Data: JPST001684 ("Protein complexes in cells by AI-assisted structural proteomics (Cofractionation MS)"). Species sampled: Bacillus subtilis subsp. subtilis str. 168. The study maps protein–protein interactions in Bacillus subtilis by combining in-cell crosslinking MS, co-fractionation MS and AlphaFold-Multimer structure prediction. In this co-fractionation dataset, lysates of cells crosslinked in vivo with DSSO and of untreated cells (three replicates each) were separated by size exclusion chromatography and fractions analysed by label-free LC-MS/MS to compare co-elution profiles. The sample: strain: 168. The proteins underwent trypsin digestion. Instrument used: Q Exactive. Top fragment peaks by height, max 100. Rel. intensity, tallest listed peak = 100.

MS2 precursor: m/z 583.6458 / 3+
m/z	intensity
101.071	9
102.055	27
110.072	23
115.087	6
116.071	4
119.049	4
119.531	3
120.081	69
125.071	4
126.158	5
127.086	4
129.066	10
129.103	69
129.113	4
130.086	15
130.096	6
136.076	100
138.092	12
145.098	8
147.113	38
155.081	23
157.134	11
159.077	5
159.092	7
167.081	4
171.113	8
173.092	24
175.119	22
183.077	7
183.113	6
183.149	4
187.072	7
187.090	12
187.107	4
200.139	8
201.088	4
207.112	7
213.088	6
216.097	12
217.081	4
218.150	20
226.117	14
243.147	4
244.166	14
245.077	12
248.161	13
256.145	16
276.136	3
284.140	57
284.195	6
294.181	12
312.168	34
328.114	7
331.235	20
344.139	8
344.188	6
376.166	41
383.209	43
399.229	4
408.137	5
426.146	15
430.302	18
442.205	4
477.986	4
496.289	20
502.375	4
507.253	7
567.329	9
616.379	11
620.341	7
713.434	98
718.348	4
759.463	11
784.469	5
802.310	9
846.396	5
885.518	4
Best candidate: TNKYIDETAPWVLAK - 0.99
Elemental formula: C81H125N19O24
Calculated mass: 1747.9145 Da
Error: +0.6 ppm
Matched intensity: 47%
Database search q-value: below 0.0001
Taxon: Bacillus subtilis
Residues the ladder does not order: T1-N2, D6-E7
Identified fragments:
102.055 → immonium E
129.103 → y1-H2O
130.086 → y1-NH3
136.076 → immonium Y
147.113 → y1
159.092 → immonium W
200.139 → y2-H2O
216.097 → b2
218.150 → y2
284.195 → VLA internal
331.235 → y3
344.188 → b3
383.209 → PWV internal
430.302 → y4
496.289 → PWVL internal
507.253 → b4
567.329 → PWVLA internal
616.379 → y5
620.341 → b5
713.434 → y6
784.469 → y7
846.396 → b7-H2O
885.518 → y8